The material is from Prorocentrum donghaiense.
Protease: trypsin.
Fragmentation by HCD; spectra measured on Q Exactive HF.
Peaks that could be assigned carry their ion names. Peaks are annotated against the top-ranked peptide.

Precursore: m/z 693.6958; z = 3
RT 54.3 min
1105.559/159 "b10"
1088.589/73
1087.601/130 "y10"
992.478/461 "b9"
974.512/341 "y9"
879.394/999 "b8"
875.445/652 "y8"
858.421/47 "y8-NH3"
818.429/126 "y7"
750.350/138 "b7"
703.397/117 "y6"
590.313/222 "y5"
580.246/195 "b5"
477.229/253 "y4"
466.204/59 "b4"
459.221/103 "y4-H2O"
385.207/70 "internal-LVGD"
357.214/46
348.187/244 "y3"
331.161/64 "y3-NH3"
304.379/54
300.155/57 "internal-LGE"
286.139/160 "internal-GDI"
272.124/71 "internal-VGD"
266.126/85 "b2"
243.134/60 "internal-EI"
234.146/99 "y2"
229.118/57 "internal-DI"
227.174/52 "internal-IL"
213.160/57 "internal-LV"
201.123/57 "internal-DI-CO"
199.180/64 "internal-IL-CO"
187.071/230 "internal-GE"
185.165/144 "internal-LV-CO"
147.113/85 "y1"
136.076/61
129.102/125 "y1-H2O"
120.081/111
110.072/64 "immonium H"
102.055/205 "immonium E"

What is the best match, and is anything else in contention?
HQAENLGEILVGDIIENSK
How sure: near certain

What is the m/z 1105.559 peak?
The ion b10 accounts for m/z 1105.559: the first 10 residues (HQAENLGEIL), charge 1+.

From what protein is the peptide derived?
Transmembrane 9 superfamily member (PCOR1329_LOCUS62068, A0ABN9VX81, Prorocentrum cordatum), residues 68 to 86.